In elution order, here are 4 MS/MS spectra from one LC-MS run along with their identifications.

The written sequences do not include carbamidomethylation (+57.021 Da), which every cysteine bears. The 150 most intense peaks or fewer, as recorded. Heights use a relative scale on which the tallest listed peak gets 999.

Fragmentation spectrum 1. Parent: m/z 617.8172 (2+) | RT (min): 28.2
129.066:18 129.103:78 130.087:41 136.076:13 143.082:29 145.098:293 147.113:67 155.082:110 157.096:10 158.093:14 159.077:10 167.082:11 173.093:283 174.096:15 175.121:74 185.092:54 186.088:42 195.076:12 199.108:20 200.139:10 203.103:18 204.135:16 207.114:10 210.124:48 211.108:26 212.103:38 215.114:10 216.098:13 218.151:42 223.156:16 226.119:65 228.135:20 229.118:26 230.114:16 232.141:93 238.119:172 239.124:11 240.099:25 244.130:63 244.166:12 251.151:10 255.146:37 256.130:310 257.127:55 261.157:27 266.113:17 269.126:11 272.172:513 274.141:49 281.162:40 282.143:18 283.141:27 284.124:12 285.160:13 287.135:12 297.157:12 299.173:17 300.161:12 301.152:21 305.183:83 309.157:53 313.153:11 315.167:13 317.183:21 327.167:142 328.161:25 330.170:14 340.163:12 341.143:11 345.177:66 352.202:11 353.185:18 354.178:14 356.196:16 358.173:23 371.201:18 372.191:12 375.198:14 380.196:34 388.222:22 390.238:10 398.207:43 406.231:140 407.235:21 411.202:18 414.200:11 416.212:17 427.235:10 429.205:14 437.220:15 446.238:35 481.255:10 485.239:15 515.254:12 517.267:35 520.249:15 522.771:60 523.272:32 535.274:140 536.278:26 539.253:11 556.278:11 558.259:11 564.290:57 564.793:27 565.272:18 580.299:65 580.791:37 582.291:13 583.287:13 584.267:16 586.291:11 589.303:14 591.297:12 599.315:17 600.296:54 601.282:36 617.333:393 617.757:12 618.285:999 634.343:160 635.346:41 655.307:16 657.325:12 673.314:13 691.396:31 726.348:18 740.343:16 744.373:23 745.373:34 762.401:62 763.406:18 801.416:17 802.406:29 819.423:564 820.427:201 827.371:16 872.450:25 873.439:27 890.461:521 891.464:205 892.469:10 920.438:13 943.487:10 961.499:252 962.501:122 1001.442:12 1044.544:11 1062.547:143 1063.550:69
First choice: ATTAAGQVETSAK (99%)
Molecular formula: C50H87N15O21; Calculated monoisotopic mass: 1233.6201 Da; Intensity explained: 58%; Backbone bonds with an ion: 11 of 12; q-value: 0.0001; From protein: KETTIN (Bmkettin, Q8T103); Position in protein: 4797-4809
Peak identities:
m/z 129.066: internal AG
m/z 129.103: y1-H2O
m/z 130.087: y1-NH3
m/z 143.082: internal AA
m/z 145.098: a2
m/z 147.113: y1
m/z 155.082: b2-H2O
m/z 158.093: internal GQ-CO
m/z 159.077: internal SA
m/z 173.093: b2
m/z 174.096: b2 iso1
m/z 185.092: internal TT-H2O
m/z 186.088: internal GQ
m/z 200.139: y2-H2O
m/z 203.103: internal TT
m/z 211.108: internal VE-H2O
m/z 218.151: y2
m/z 226.119: internal TAA-H2O
m/z 228.135: internal QV
m/z 229.118: internal VE
m/z 244.130: internal TAA
m/z 256.130: b3-H2O
m/z 257.127: internal AGQ
m/z 274.141: b3
m/z 301.152: internal TAAG
m/z 305.183: y3
m/z 317.183: a4
m/z 327.167: b4-H2O
m/z 328.161: internal AAGQ
m/z 345.177: b4
m/z 356.196: internal AGQV
m/z 388.222: y4-H2O
m/z 398.207: b5-H2O
m/z 406.231: y4
m/z 407.235: y4 iso1
m/z 414.200: internal GQVE
m/z 416.212: b5
m/z 437.220: y9-NH3^2
m/z 481.255: y10^2
m/z 517.267: y5-H2O
m/z 522.771: y11-H2O^2
m/z 523.272: y11-H2O^2 iso1
m/z 535.274: y5
m/z 536.278: y5 iso1
m/z 583.287: b7-H2O
m/z 584.267: b7-NH3
m/z 634.343: y6
m/z 635.346: y6 iso1
m/z 745.373: y7-NH3
m/z 762.401: y7
m/z 763.406: y7 iso1
m/z 801.416: y8-H2O
m/z 819.423: y8
m/z 820.427: y8 iso1
m/z 872.450: y9-H2O
m/z 873.439: y9-NH3
m/z 890.461: y9
m/z 891.464: y9 iso1
m/z 892.469: y9 iso2
m/z 943.487: y10-H2O
m/z 961.499: y10
m/z 962.501: y10 iso1
m/z 1044.544: y11-H2O
m/z 1062.547: y11
m/z 1063.550: y11 iso1

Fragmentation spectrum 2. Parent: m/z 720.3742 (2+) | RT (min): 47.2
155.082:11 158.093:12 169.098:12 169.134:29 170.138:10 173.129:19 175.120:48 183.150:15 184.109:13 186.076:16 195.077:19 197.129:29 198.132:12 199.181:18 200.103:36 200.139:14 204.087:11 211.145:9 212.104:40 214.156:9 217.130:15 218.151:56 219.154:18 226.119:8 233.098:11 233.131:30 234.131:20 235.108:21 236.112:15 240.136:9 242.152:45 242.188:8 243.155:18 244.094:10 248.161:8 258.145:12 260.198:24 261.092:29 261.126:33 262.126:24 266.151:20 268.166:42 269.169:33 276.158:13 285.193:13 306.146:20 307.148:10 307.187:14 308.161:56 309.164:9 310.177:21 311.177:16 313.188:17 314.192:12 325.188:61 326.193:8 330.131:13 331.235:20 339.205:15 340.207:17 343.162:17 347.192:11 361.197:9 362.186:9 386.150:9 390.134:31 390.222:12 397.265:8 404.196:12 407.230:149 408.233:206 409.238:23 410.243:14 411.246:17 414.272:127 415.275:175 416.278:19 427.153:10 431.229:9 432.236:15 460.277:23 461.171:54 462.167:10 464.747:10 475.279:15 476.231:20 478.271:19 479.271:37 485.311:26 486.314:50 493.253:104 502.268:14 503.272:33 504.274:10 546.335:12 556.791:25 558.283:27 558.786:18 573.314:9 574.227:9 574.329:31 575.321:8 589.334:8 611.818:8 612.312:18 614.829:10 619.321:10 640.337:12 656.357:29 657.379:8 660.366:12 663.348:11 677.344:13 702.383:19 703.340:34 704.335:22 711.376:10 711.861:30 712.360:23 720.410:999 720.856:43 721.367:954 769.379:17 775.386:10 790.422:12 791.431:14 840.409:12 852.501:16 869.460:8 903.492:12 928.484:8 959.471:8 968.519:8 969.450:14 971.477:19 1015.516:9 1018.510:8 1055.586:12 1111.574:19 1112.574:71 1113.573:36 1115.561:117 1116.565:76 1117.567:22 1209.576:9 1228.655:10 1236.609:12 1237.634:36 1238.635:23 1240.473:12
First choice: NPLPDKDAIEAEK (99%)
Molecular formula: C62H102N16O23; Calculated monoisotopic mass: 1438.7304 Da; Intensity explained: 12%; Backbone bonds with an ion: 10 of 12; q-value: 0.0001; From protein: Thymosin beta (733028, A0A8R2M734); Position in protein: 144-156
Peak identities:
m/z 184.109: a2
m/z 195.077: b2-NH3
m/z 212.104: b2
m/z 258.145: y2-H2O
m/z 276.158: y2
m/z 308.161: b3-NH3
m/z 309.164: b3-NH3 iso1
m/z 325.188: b3
m/z 326.193: b3 iso1
m/z 347.192: y3
m/z 476.231: y4
m/z 558.283: y10^2
m/z 558.786: y10^2 iso1
m/z 614.829: y11^2
m/z 660.366: y6
m/z 663.348: y12^2
m/z 711.376: parent-H2O^2
m/z 711.861: parent-NH3^2
m/z 712.360: parent-NH3^2 iso1
m/z 775.386: y7
m/z 903.492: y8
m/z 1018.510: y9
m/z 1115.561: y10
m/z 1116.565: y10 iso1
m/z 1117.567: y10 iso2
m/z 1228.655: y11

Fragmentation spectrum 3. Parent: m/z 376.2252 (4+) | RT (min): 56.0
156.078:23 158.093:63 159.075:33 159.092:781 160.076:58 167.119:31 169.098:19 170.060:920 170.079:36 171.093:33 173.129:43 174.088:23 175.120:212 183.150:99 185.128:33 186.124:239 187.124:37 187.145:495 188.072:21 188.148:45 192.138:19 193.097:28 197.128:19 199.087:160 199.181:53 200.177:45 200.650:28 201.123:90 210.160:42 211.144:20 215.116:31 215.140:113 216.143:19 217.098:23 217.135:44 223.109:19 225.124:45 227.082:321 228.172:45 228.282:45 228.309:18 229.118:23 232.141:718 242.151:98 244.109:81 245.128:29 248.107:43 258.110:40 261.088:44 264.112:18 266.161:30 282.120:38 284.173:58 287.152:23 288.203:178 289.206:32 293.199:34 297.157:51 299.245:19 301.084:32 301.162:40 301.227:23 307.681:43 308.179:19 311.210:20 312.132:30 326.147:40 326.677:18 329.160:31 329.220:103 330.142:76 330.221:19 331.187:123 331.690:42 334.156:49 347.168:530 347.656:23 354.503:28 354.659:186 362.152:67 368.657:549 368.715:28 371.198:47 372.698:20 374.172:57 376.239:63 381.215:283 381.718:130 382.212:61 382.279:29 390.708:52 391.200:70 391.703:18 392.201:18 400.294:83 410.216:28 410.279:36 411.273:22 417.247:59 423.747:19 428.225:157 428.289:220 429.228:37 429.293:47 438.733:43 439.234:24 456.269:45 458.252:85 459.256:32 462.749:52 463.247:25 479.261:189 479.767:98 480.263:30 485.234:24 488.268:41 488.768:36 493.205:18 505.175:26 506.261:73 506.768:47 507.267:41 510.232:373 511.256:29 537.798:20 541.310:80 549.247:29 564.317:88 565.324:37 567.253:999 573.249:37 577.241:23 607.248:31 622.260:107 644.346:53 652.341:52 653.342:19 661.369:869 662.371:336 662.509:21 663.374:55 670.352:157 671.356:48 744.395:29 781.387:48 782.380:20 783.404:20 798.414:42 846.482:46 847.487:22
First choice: KVTVVEGKPFELR (99%)
Molecular formula: C69H116N18O19; Calculated monoisotopic mass: 1500.8664 Da; Intensity explained: 23%; Backbone bonds with an ion: 10 of 12; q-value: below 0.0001
Peak identities:
m/z 158.093: y1-NH3
m/z 175.120: y1
m/z 200.177: a2
m/z 210.160: b2-H2O
m/z 211.144: b2-NH3
m/z 228.172: b2
m/z 288.203: y2
m/z 289.206: y2 iso1
m/z 301.227: a3
m/z 311.210: b3-H2O
m/z 329.220: b3
m/z 330.221: b3 iso1
m/z 331.187: y5^2
m/z 331.690: y5^2 iso1
m/z 400.294: a4
m/z 410.279: b4-H2O
m/z 417.247: y3
m/z 423.747: y7^2
m/z 428.289: b4
m/z 429.293: b4 iso1
m/z 479.261: y8-H2O^2
m/z 479.767: y8-H2O^2 iso1
m/z 488.268: y8^2
m/z 488.768: y8^2 iso1
m/z 537.798: y9^2
m/z 564.317: y4
m/z 565.324: y4 iso1
m/z 644.346: y5-NH3
m/z 661.369: y5
m/z 662.371: y5 iso1
m/z 663.374: y5 iso2
m/z 846.482: y7
m/z 847.487: y7 iso1

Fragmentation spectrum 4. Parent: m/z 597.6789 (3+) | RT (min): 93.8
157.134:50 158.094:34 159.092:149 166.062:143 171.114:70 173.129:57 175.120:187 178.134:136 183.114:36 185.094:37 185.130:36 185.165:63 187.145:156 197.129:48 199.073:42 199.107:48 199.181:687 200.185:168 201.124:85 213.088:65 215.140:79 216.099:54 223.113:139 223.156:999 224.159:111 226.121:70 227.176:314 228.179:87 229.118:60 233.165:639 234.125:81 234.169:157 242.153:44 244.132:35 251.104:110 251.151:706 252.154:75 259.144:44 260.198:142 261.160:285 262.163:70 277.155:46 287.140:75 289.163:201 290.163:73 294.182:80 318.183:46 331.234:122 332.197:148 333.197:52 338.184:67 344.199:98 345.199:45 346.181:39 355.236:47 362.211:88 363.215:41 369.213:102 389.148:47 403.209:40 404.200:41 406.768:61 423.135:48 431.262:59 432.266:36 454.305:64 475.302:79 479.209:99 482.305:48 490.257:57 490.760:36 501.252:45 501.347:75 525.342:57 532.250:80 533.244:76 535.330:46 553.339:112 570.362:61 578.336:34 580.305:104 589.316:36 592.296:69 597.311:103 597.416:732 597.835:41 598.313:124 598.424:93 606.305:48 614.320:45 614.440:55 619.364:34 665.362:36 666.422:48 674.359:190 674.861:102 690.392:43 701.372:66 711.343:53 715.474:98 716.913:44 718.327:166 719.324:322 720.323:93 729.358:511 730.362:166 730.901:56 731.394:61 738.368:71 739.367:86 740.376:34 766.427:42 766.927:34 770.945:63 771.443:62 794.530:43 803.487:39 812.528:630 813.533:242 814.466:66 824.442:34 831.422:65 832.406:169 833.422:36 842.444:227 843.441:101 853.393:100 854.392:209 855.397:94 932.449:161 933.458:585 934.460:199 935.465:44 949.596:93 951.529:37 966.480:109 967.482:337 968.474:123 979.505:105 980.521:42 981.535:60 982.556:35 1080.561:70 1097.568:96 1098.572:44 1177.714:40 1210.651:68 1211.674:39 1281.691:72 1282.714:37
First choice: HISYLDIHPTLGIALK (99%)
Molecular formula: C84H135N21O22; Calculated monoisotopic mass: 1790.0091 Da; Intensity explained: 33%; Backbone bonds with an ion: 11 of 15; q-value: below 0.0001; From protein: Scavenger receptor class B member 1 (SCRB8, A0A144IJT2); Position in protein: 445-460
Peak identities:
m/z 223.156: a2
m/z 224.159: a2 iso1
m/z 242.153: internal GIA
m/z 251.151: b2
m/z 252.154: b2 iso1
m/z 260.198: y2
m/z 331.234: y3
m/z 338.184: b3
m/z 355.236: internal LGIA
m/z 369.213: internal PTLG
m/z 406.768: y8^2
m/z 475.302: y9^2
m/z 490.257: b8^2
m/z 490.760: b8^2 iso1
m/z 501.252: b4
m/z 501.347: y5
m/z 553.339: internal PTLGIA
m/z 580.305: b10-H2O^2
m/z 674.359: b12^2
m/z 674.861: b12^2 iso1
m/z 711.343: b6-H2O
m/z 715.474: y7
m/z 729.358: b6
m/z 730.362: b6 iso1
m/z 730.901: b13^2
m/z 766.427: b14^2
m/z 766.927: b14^2 iso1
m/z 770.945: y14^2
m/z 771.443: y14^2 iso1
m/z 812.528: y8
m/z 813.533: y8 iso1
m/z 824.442: b7-H2O
m/z 842.444: b7
m/z 843.441: b7 iso1
m/z 949.596: y9
m/z 979.505: b8
Likely interfering peptide: FITLWENNR, charge 2, m/z 596.81; its peaks: y1 175.120, b2 261.160, y2 289.163, b3 362.211, y3 403.209, y4 532.250, y5 718.327

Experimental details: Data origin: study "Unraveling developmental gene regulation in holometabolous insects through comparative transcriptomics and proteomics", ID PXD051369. Sample from Bombyx mori. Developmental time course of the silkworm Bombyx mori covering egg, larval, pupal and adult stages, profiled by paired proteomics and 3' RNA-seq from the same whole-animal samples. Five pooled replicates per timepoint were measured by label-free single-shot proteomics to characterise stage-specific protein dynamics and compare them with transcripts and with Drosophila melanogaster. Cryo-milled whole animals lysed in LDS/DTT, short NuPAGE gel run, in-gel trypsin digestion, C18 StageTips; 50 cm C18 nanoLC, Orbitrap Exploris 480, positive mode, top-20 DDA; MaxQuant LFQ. Proteins were subjected to digestion with trypsin. Setup: Orbitrap Exploris 480, HCD.